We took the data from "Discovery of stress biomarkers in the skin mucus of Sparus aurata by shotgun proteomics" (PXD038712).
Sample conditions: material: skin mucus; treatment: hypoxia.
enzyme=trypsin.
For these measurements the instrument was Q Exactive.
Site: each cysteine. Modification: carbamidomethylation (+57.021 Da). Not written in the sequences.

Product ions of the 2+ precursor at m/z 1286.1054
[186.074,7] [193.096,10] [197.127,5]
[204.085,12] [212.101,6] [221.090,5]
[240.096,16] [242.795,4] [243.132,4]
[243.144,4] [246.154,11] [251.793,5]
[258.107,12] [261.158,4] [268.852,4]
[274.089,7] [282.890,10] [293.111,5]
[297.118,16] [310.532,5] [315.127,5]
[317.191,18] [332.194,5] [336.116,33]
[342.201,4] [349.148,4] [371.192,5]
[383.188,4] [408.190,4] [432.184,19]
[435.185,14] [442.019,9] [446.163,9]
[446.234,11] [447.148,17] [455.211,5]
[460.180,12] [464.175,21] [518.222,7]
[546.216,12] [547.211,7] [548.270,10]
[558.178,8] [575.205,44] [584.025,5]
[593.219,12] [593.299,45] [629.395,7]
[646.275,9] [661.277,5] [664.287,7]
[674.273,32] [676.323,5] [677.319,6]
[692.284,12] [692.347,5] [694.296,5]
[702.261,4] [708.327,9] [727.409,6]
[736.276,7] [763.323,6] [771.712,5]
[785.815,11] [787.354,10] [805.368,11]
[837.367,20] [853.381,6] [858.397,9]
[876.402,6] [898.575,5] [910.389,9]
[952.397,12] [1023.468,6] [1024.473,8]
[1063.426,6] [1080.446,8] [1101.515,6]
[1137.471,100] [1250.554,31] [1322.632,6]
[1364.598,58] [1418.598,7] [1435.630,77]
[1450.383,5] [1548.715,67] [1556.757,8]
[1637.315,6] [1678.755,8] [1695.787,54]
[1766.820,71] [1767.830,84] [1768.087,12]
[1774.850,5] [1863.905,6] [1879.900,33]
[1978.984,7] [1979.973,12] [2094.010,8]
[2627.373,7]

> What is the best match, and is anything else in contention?
EQGYDVIAFLANIGQDEDFEAAR - 0.99

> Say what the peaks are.
y10 1137.471 | y16 M+1 1767.830 | y13 1435.630 | y16 1766.820 | y14 1548.715 | y12 1364.598 | y15 1695.787 | y5 593.299 | b5-H2O 575.205 | y17 1879.900 | internal GYD 336.116 | b6-H2O 674.273 | y11 1250.554 | internal QGYD 464.175 | y7 837.367 | y3 317.191 | b3-H2O 297.118 | b2-H2O 240.096 | internal GYDV 435.185 | y18 M+1 1979.973 | y8 952.397 | b2 258.107 | b4-H2O 460.180 | b5 593.219 | b6 692.284 | y4 446.234 | y2 246.154 | b7 805.368 | internal GY-CO 193.096 | b7-H2O 787.354 | y6 708.327 | b8-H2O 858.397 | y9 1080.446 | y15-NH3 1678.755 | y19 2094.010 | y13-NH3 1418.598 | a6 664.287 | y18 1978.984 | b8 876.402 | y9-NH3 1063.426 | b9 1023.468 | internal IAF 332.194 | internal GY 221.090 | b3 315.127 | internal QGY 349.148 | internal FL 261.158

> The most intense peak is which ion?
m/z 1137.471 is labelled y10, which refers to the last 10 residues (GQDEDFEAAR), charge 1+.

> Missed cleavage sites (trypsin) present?
Zero missed sites.

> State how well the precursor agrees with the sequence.
Error in ppm: +1.5 (calculated m/z 1286.1035).